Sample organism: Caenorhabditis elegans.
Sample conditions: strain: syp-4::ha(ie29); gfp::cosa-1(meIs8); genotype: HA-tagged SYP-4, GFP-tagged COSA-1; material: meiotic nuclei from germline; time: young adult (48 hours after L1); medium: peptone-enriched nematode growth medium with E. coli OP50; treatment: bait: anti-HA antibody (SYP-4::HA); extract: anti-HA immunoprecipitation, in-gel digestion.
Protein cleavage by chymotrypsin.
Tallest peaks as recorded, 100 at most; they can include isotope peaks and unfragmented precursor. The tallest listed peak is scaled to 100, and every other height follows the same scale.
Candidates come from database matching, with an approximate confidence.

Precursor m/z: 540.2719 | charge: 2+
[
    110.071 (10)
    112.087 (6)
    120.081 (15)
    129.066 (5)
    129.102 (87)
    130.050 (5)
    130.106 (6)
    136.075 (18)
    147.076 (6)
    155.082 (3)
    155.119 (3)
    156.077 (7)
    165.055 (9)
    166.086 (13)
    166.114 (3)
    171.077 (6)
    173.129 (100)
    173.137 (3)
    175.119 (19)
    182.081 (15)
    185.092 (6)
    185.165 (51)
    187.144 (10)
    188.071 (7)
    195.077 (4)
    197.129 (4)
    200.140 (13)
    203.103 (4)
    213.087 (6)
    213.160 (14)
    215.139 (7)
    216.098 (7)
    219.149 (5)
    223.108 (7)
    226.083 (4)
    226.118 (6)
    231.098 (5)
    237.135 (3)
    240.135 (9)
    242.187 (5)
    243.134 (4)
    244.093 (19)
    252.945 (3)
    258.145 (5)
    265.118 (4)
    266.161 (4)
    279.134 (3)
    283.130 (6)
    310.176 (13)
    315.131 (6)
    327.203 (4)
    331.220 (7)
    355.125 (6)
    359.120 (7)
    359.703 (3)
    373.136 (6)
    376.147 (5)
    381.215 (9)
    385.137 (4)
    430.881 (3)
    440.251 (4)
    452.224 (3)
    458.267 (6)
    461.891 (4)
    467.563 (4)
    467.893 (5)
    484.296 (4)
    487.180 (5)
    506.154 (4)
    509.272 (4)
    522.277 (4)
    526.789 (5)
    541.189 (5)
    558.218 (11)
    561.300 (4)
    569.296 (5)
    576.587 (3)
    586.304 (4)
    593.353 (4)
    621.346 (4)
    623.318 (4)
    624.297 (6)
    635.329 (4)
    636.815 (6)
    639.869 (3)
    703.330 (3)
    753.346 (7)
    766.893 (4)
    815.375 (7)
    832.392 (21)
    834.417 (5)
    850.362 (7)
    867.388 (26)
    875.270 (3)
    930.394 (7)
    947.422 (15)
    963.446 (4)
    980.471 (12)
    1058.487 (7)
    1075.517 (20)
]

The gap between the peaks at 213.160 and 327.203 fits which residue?
For a gap of 114.043, the match is asparagine (N), with residue mass 114.043.

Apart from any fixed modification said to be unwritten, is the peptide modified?
No, none to report.

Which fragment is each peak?
136.08 = imm(Y), 182.08 = y1, 185.17 = a2, 213.16 = b2, 310.18 = y2, 315.13 = int(DQA), 327.20 = b3, 355.13 = int(EDQ-H2O), 359.12 = int(NED), 373.14 = int(EDQ), 381.22 = y3, 487.18 = int(NEDQ), 509.27 = y4, 624.30 = y5, 753.35 = y6, 850.36 = y7-NH3, 867.39 = y7, 963.45 = y8-NH3, 980.47 = y8

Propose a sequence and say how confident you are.
VLNEDQAKY (99%)